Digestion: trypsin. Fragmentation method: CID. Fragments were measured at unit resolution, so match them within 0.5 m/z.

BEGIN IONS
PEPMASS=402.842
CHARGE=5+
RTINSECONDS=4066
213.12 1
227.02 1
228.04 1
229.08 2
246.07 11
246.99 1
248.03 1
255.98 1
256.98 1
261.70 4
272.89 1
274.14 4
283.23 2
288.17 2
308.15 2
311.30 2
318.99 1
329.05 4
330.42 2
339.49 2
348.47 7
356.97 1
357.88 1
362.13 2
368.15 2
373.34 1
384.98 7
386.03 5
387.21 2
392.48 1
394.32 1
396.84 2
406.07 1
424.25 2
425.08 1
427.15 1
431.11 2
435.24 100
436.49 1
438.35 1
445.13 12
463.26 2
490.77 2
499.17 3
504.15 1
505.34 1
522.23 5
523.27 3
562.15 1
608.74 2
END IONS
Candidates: {"C(cam)LPGLHPIFKLLVPHIR": 0.99}
Molecular formula: C96H156N26O19S | Theoretical neutral mass: 2009.1761 Da | Matched intensity: 17% | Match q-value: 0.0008 | Observed mass: 2009.174 Da | Order not shown by the fragments: C1-L2, P3-L12, P14-R17
Identified fragments: y4 (522.23) | y4^2 (261.70) | y5^2 (311.30) | b2 (274.14) | a2 (246.07) | y11^3 or b8^2 (445.13)